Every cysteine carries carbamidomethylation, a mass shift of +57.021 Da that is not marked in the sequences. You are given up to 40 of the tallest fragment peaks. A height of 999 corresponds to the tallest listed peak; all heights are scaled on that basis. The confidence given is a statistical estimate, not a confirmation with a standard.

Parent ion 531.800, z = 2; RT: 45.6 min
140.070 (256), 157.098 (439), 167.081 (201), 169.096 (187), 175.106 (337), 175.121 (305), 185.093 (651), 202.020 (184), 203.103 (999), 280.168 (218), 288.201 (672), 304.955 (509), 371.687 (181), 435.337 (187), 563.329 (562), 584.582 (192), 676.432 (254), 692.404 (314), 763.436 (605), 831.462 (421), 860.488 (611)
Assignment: TTPSIVAFAR 0.90
Mods: none | Formula: C48H79N13O14 | Theoretical neutral mass: 1061.5869 Da | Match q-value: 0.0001 | Taxon: Mycobacterium tuberculosis | Precursor neutral mass: 1061.585 Da | Stretches of unproven order: S4-I5, V6-A9
Marked peaks:
ion	m/z
a(2)	175.106
y(1)	175.121
b(2)-H2O	185.093
b(2)	203.103
y(5)	563.329
y(7)	763.436
y(8)	860.488

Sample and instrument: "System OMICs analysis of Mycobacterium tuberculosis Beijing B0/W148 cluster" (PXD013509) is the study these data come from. organism=Mycobacterium tuberculosis. Experimental condition: material: cells; medium: Middlebrook 7H9 with OADC; extract: whole-cell lysate, in-gel trypsin digest. Peptides were produced with trypsin as the protease. Spectra were acquired on Q Exactive.